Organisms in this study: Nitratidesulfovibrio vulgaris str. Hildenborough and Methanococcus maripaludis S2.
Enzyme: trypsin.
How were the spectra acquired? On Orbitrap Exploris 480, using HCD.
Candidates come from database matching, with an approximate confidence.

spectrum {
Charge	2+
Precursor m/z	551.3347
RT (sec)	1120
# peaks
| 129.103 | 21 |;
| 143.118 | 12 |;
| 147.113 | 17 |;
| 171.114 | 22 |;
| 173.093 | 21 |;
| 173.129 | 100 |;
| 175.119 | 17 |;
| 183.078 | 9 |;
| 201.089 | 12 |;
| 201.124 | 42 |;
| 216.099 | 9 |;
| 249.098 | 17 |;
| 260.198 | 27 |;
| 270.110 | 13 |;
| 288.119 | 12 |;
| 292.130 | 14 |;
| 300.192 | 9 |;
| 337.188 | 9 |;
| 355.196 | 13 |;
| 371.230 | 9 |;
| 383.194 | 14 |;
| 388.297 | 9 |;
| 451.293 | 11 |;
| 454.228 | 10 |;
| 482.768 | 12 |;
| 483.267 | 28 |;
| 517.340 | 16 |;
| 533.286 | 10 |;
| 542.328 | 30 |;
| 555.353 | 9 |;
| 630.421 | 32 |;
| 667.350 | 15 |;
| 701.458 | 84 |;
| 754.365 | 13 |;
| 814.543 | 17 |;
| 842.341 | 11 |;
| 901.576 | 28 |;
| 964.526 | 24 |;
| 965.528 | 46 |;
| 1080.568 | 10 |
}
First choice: EASIALEKLK [very strong, 99%]
Molecular formula: C49H88N12O16 | Calculated mass: 1100.6441 Da | Intensity explained: 46% | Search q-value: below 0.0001 | Organism: Methanococcus maripaludis | Measured neutral mass: 1100.655 Da
Assignments: 129.103 y1-H2O, 147.113 y1, 173.093 a2, 183.078 b2-H2O, 201.089 b2, 260.198 y2, 270.110 b3-H2O, 288.119 b3, 383.194 b4-H2O, 388.297 y3, 451.293 y8²⁺, 454.228 b5-H2O, 517.340 y4, 542.328 precursor-H2O²⁺, 630.421 y5, 701.458 y6, 814.543 y7, 901.576 y8
Likely also present: SIVAVTNPTVNSYKR/3 at m/z 550.31, with 175.119 y1, 201.124 b2, 300.192 b3, 371.230 b4, 667.350 y5, 964.526 y8